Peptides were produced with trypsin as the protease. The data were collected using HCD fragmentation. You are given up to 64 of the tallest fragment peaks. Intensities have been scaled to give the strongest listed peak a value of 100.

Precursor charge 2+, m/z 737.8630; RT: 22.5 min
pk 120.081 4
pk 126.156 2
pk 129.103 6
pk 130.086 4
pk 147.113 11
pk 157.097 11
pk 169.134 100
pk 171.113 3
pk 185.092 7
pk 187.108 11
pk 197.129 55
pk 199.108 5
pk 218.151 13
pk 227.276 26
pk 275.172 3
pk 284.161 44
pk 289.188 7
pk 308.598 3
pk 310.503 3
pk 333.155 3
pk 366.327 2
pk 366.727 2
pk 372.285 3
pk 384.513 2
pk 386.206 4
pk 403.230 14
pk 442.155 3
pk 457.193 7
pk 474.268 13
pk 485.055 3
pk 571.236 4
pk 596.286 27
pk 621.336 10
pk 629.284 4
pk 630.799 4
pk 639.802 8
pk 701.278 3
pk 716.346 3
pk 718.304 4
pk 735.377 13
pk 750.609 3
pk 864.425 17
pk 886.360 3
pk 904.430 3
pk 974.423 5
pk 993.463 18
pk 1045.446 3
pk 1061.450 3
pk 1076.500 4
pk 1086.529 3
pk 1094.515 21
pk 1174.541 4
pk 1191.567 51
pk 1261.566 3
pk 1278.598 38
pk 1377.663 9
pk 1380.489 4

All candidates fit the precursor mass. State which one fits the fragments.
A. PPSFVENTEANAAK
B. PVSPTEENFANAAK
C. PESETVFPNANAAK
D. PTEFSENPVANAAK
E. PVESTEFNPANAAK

PVSPTEENFANAAK, option B. Matches (b and y ions) = 6 for A, 17 for B, 6 for C, 7 for D and 9 for E.

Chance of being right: 0.99
Ions assigned: y1 at 147.11, y2 at 218.15, y3 at 289.19, y4 at 403.23, y5 at 474.27, y6 at 621.34, y7 at 735.38, y8 at 864.43, y9 at 993.46, y10 at 1094.52, y11 at 1191.57, y11^2+ at 596.29, y12 at 1278.60, y12^2+ at 639.80, y13 at 1377.66, b2 at 197.13, b3 at 284.16, y1-H2O at 129.10, y1-NH3 at 130.09, y4-NH3 at 386.21, y10-H2O at 1076.50, y11-NH3 at 1174.54, y12-NH3 at 1261.57, y12-H2O^2+ at 630.80, a2 at 169.13, internal-SP-CO at 157.10, internal-PT-CO at 171.11, internal-SP at 185.09, internal-VS at 187.11, internal-PT at 199.11, internal-NFA at 333.16, internal-PTEE at 457.19, internal-PTEEN at 571.24, internal-PTEENF at 718.30, imm. F at 120.08